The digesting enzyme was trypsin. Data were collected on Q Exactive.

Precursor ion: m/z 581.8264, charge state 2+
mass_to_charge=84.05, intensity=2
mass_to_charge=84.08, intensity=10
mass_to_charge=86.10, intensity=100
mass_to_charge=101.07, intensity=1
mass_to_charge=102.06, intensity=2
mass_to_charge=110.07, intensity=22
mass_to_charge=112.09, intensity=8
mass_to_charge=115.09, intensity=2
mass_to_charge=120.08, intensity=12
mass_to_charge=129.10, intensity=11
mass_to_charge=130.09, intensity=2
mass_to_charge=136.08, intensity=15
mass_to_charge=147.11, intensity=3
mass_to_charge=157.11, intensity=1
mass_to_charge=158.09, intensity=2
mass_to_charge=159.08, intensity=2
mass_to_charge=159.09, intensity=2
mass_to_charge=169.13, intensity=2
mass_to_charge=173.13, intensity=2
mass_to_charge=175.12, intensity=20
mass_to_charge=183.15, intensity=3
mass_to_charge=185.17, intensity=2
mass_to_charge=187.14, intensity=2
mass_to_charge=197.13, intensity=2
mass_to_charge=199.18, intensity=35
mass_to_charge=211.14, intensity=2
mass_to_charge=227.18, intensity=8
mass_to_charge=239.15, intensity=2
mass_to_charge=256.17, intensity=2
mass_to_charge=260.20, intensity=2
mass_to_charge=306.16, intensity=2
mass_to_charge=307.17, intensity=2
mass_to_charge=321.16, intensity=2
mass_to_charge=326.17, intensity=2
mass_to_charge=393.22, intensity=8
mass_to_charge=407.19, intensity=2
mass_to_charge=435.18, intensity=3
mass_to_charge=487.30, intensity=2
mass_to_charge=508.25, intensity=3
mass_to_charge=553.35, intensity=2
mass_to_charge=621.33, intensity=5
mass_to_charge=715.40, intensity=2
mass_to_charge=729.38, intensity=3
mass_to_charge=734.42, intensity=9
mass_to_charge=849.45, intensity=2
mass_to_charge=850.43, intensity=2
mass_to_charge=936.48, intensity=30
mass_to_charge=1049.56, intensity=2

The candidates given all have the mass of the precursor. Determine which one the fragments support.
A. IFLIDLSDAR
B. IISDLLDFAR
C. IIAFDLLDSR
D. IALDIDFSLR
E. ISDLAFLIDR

B; IISDLLDFAR.

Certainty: 99%
Annotation:
86.10  L/I immonium
199.18  a2
936.48  y8
175.12  y1
120.08  F immonium
734.42  y6
393.22  y3
227.18  b2
112.09  R-NH3 immonium
621.33  y5
508.25  y4
849.45  y7
1049.56  y9
158.09  y1-NH3
157.11  y1-H2O